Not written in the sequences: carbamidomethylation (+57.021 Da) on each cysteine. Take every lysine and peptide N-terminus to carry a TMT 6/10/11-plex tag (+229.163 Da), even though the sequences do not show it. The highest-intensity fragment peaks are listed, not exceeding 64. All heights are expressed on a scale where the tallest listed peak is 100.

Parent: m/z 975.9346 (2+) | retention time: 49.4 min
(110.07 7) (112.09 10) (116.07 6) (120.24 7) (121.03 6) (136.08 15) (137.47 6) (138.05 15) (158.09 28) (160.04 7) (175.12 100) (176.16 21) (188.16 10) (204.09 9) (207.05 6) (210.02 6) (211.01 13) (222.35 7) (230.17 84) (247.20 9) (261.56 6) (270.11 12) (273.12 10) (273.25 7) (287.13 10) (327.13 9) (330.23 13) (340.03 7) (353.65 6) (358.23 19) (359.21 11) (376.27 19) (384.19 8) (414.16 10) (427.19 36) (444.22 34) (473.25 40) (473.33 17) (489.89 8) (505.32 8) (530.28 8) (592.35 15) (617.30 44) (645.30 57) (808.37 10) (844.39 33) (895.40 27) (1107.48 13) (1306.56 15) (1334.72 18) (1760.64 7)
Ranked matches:
1. QDGDYSPDNSAQPGDR, near certain
Modified residues: only the fixed ones | Calculated monoisotopic mass: 1949.8554 Da | Precursor error: -0.4 ppm | Cleavages seen: 9 of 15 | From protein: 2-oxoadipate dehydrogenase complex component E1 (DHTKD1, Q96HY7) | Organism: Homo sapiens | Residues the ladder does not order: P7-D8, N9-Q12, P13-D15
Marked peaks:
(110.07 7)(?) (112.09 10)(imm(R-NH3)) (116.07 6)(?) (120.24 7)(?) (121.03 6)(?) (136.08 15)(imm(Y)) (137.47 6)(?) (138.05 15)(?) (158.09 28)(y1-NH3) (160.04 7)(?) (175.12 100)(y1) (176.16 21)(?) (188.16 10)(?) (204.09 9)(?) (207.05 6)(?) (210.02 6)(?) (211.01 13)(?) (222.35 7)(?) (230.17 84)(cleaved tag) (247.20 9)(?) (261.56 6)(?) (270.11 12)(internal-PGD) (273.12 10)(y2-NH3) (273.25 7)(?) (287.13 10)(internal-SAQ) (327.13 9)(internal-PDN) (330.23 13)(a1) (340.03 7)(?) (353.65 6)(?) (358.23 19)(b1) (359.21 11)(?) (376.27 19)(?) (384.19 8)(internal-SAQP) (414.16 10)(internal-SPDN) (427.19 36)(y4-NH3) (444.22 34)(y4) (473.25 40)(b2) (473.33 17)(?) (489.89 8)(?) (505.32 8)(?) (530.28 8)(b3) (592.35 15)(?) (617.30 44)(a4) (645.30 57)(b4) (808.37 10)(b5) (844.39 33)(y8) (895.40 27)(b6) (1107.48 13)(b8) (1306.56 15)(y12) (1334.72 18)(?) (1760.64 7)(?)

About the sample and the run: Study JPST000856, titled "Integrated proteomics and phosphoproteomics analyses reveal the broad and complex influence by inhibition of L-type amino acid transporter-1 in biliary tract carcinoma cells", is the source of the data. Biological source: Homo sapiens. Sample details: strain: KKU-100; material: biliary tract cancer cells; extract: whole proteome. The protein sample was treated with trypsin for digestion. What were the spectra measured on? Q Exactive.